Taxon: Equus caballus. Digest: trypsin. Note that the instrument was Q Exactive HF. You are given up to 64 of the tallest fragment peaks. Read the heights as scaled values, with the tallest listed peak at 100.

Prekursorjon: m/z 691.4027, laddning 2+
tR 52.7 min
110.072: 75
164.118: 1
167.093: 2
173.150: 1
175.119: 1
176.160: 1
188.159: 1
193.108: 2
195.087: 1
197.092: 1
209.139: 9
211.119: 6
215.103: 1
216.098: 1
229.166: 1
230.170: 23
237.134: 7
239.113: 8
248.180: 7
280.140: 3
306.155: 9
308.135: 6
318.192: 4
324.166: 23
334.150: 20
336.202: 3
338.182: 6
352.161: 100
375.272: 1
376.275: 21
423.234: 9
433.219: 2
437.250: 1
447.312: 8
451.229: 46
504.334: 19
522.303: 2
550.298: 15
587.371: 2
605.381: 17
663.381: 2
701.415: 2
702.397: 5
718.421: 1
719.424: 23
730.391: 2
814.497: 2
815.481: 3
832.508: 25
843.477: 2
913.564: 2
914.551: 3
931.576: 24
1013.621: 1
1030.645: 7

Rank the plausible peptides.
(+42.01)-ATHVVLNTGAK(+229.16), probability 99%

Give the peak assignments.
{"352.161": "b3", "110.072": "imm H", "451.229": "b4", "832.508": "y6", "931.576": "y7", "230.170": "tag ion", "719.424": "y5", "324.166": "a3", "376.275": "y1", "334.150": "b3-18", "504.334": "y3", "605.381": "y4", "550.298": "b5", "423.234": "a4", "209.139": "internal HV-28", "447.312": "y2", "239.113": "internal TH", "1030.645": "y8", "237.134": "internal HV", "211.119": "internal TH-28", "338.182": "internal THV", "702.397": "y5-17", "914.551": "y7-17", "815.481": "y6-17", "336.202": "internal HVV", "433.219": "b4-18", "701.415": "y5-18", "587.371": "y4-18", "913.564": "y7-18", "522.303": "a5", "663.381": "b6", "814.497": "y6-18", "437.250": "internal THVV", "1013.621": "y8-17", "215.103": "b2", "216.098": "internal NT", "197.092": "b2-18"}

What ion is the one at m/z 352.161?
m/z 352.161 is b3: the first 3 residues (ATH), charge 1+.

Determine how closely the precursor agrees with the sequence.
m/z (calc) = 691.4037; error = -1.4 ppm.

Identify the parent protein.
Aldo-keto reductase family 1 member B1 (AKR1B1, A0A3Q2HCD2), residues 35 to 45.